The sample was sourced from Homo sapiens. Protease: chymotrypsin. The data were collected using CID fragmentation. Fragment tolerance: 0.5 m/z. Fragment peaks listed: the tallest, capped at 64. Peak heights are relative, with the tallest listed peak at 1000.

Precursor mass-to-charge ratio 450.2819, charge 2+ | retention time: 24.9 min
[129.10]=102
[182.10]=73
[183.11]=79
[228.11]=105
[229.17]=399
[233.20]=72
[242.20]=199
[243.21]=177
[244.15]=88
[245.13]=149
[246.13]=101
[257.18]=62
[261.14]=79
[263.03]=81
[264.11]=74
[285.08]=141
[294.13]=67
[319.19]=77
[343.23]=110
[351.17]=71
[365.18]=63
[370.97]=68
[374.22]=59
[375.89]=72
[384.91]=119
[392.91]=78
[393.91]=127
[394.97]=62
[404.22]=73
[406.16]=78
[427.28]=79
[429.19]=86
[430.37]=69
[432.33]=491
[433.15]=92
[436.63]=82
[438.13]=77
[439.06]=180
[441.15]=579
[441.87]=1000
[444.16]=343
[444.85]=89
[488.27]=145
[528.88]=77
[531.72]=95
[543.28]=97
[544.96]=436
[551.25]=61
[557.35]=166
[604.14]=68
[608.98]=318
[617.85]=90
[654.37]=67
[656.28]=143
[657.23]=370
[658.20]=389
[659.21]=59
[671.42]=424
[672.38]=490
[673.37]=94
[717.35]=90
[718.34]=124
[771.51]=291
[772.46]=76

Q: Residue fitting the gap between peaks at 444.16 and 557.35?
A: That is a gap of 113.19, so it matches leucine or isoleucine (L/I) (residue mass 113.08).

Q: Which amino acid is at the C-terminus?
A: L/I = leucine or isoleucine.

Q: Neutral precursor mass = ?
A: Multiplying (m/z − 1.00728) by 2 gives a neutral mass of 898.549 Da.

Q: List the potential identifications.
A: {"KVDLSKPL": 0.99}

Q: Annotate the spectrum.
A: 229.17: y2; 444.16: y4; 557.35: y5; 672.38: y6; 771.51: y7; 228.11: b2; 343.23: b3; 543.28: b5; 671.42: b6; 384.91: b7 2+; 427.28: y4-NH3; 441.15: precursor-H2O 2+; 673.37: y6 13C; 772.46: y7 13C

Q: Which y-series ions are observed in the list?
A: y2, y4, y5, y6 and y7.